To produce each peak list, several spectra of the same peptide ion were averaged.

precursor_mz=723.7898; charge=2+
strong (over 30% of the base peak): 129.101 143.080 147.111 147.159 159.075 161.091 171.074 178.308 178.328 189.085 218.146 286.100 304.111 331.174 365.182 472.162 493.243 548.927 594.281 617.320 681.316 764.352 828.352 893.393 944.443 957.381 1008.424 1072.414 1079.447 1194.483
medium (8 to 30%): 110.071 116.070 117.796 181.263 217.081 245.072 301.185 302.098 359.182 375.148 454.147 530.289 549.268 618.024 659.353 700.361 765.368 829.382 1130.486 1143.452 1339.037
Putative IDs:
- STDADEM[Oxidation]STQM[Oxidation]AK (prob. 99%)
Mods: oxidation on M7 and oxidation on M11
Theoretical neutral mass: 1445.5650 Da
Share of listed intensity explained: 68%
Cleavages seen: 11 of 12
Protein's organism: Escherichia coli
Order taken from the database: S1-T2
Annotation:
- 147.111: y1 +K
- 218.146: y2 +A
- 365.182: y3 +M[Oxidation]
- 493.243: y4 +Q
- 594.281: y5 +T
- 681.316: y6 +S
- 828.352: y7 +M[Oxidation]
- 957.381: y8 +E
- 1072.414: y9 +D
- 1143.452: y10 +A
- 189.085: b2 +ST
- 304.111: b3 +D
- 375.148: b4 +A
- 129.101: y1-H2O
- 301.185: y3-CH4SO
- 530.289: y5-CH4SO
- 617.320: y6-CH4SO
- 764.352: y7-CH4SO
- 893.393: y8-CH4SO
- 1008.424: y9-CH4SO
- 1079.447: y10-CH4SO
- 1194.483: y11-CH4SO
- 171.074: b2-H2O
- 286.100: b3-H2O
- 472.162: b5-H2O
- 161.091: a2
- 217.081: TD internal
- 245.072: DE internal
- 302.098: DAD internal
- 765.368: y7-CH4SO iso1

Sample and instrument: Sample: Escherichia coli. Ion dissociation was performed by HCD.